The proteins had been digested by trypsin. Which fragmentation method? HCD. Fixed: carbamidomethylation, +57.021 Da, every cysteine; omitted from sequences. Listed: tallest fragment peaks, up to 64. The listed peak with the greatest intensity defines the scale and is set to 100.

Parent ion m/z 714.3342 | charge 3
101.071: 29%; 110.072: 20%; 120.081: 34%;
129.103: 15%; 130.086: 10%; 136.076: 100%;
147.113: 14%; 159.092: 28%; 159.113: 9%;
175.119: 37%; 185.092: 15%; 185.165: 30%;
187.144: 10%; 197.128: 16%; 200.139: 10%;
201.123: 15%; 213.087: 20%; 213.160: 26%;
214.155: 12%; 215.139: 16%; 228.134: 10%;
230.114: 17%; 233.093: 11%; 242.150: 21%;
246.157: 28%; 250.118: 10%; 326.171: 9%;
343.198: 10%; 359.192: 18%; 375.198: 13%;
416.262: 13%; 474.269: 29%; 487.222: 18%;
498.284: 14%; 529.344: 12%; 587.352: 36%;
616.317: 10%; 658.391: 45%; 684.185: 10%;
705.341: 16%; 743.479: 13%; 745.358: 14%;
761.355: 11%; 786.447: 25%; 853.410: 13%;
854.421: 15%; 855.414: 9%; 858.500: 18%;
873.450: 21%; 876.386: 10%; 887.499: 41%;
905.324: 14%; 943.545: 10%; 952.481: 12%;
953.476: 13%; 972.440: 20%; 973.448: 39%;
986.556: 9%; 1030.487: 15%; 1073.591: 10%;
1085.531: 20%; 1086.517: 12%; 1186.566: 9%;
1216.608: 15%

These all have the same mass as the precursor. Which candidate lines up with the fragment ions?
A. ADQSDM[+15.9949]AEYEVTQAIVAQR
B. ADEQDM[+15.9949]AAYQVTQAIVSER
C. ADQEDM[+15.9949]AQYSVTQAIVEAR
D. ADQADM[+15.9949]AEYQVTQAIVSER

Final answer: C, ADQEDM[+15.9949]AQYSVTQAIVEAR.

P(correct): 99%
Interpreted peaks:
mz,ion
136.076,immonium Y
658.391,y6
887.499,y8
175.119,y1
587.352,y5
474.269,y4
101.071,immonium Q
246.157,y2
786.447,y7
905.324,b8
375.198,y3
1073.591,y10
986.556,y9